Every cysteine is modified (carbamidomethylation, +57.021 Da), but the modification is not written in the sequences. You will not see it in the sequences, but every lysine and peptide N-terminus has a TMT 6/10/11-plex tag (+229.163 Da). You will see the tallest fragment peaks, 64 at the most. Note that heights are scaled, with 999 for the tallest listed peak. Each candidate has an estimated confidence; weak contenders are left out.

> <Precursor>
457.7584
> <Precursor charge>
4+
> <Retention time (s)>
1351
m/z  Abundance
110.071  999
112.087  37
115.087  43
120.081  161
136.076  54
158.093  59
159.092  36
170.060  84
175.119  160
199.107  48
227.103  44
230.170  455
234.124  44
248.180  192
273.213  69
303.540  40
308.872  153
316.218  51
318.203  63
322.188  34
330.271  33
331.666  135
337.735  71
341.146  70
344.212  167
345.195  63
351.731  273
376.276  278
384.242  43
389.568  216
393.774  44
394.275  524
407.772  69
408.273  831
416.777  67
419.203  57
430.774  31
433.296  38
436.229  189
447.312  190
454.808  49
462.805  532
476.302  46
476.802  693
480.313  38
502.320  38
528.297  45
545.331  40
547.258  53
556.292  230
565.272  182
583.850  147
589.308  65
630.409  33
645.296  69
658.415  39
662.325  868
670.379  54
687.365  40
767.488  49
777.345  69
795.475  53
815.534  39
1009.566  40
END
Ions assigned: 110.071 immonium H, 112.087 immonium R-NH3, 120.081 immonium F, 158.093 y1-NH3, 175.119 y1, 199.107 int(PE-CO), 227.103 int(PE), 230.170 cleaved tag, 318.203 b4^3, 322.188 y2, 331.666 y5^2, 341.146 int(PEN), 345.195 b1, 351.731 b2^2, 389.568 b6^3, 408.273 b3^2, 419.203 y3-NH3, 436.229 y3, 476.802 b4^2, 547.258 y4-H2O, 565.272 y4, 583.850 b6^2, 645.296 y5-NH3, 662.325 y5, 777.345 y6, 815.534 b3
Hits:
#1 DKLHVDPENFR (99%)
Chemical formula: C76[13C]8H132N20[15N]2O23 | Precursor error: +0.0 ppm | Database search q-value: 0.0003 | Residues whose order the peaks leave open: none

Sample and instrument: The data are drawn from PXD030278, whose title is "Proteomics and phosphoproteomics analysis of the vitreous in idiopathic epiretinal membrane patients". Taxon: Homo sapiens. Vitreous lysed with protease and phosphatase inhibitors, acetone-precipitated, trypsin-digested, TMT-labelled, high-pH RP fractionated into 9 fractions, IMAC phosphopeptide enrichment; nanoLC-MS/MS on Orbitrap Exploris 480 with FAIMS, DDA HCD. Sample conditions: material: vitreous humor. Digestion: trypsin. Mass spectrometer: Orbitrap Exploris 480. Fragmentation method: HCD.